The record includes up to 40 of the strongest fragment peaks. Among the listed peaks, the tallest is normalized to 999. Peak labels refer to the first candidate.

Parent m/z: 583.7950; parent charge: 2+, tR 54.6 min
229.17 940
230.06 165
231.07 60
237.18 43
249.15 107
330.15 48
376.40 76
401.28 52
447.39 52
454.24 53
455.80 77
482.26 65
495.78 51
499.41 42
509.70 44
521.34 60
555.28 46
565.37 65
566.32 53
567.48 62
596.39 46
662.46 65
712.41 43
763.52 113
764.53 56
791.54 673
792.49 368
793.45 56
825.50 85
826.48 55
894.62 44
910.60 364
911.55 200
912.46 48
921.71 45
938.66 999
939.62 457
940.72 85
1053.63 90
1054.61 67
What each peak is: {"229.17": "y2", "376.40": "y3", "939.62": "y7", "1053.63": "y8", "499.41": "b4", "662.46": "b5", "791.54": "b6", "938.66": "b7", "763.52": "a6", "910.60": "a7", "792.49": "b6 isotope", "940.72": "y7 isotope", "1054.61": "y8 isotope"}
Possible sequences:
1. INDRYEFPL [99%]
Modified residues: none
Precursor mass error: -1.1 ppm
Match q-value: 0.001
Peptide ends: one end was not made by the enzyme
Residues whose order the peaks leave open: D3-R4, P8-L9

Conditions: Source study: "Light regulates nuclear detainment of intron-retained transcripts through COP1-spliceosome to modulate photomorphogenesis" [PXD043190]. Sample source (organism): Arabidopsis thaliana. Protease used: trypsin. MS/MS on Orbitrap Fusion, fragmentation by HCD. The fragment scans are low resolution (about ±0.5 m/z).